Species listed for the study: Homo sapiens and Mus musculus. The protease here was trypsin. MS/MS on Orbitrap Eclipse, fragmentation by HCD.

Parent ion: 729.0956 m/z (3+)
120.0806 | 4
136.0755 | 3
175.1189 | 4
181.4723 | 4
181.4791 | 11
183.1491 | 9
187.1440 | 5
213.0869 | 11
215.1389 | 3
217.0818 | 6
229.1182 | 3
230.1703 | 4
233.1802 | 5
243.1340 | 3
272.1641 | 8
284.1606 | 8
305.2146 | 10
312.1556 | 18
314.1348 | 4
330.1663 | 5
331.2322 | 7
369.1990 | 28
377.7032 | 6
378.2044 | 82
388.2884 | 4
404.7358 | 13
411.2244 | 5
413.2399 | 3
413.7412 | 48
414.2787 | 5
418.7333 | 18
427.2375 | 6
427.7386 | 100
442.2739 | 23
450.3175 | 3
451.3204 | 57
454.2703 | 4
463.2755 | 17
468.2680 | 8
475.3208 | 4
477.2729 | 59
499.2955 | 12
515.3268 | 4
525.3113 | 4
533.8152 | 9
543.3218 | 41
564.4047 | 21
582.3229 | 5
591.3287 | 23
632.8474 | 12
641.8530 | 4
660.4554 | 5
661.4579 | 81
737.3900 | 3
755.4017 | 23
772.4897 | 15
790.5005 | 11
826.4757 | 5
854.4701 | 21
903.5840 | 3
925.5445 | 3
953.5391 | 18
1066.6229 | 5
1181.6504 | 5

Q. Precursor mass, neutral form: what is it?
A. Mass (neutral) 2184.265 Da, computed as (m/z − 1.00728) × 3.

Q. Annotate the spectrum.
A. 187.1440: int TL-28, 213.0869: int PD, 215.1389: int TL, 217.0818: int DT, 229.1182: int LD, 243.1340: int LE, 272.1641: b2^2, 305.2146: intact tag, 312.1556: int PDV, 314.1348: int TPD, 330.1663: int LDT, 331.2322: y3^2, 369.1990: b4-18^2, 378.2044: b4^2, 411.2244: int PDVV, 414.2787: a1, 418.7333: b5-18^2, 427.7386: b5^2, 442.2739: b1, 451.3204: y1, 468.2680: b6-18^2, 477.2729: b6^2, 515.3268: a2, 525.3113: b2-18, 533.8152: b7^2, 543.3218: b2, 564.4047: y2, 582.3229: b8-18^2, 591.3287: b8^2, 632.8474: b9-18^2, 641.8530: b9^2, 661.4579: y3, 737.3900: b4-18, 755.4017: b4, 772.4897: y4-18, 790.5005: y4, 826.4757: a5, 854.4701: b5, 903.5840: y5, 925.5445: a6, 953.5391: b6, 1066.6229: b7, 1181.6504: b8

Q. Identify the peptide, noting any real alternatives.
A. (+304.21)-HTPDVVLDTLEPLK(+304.21) - 99%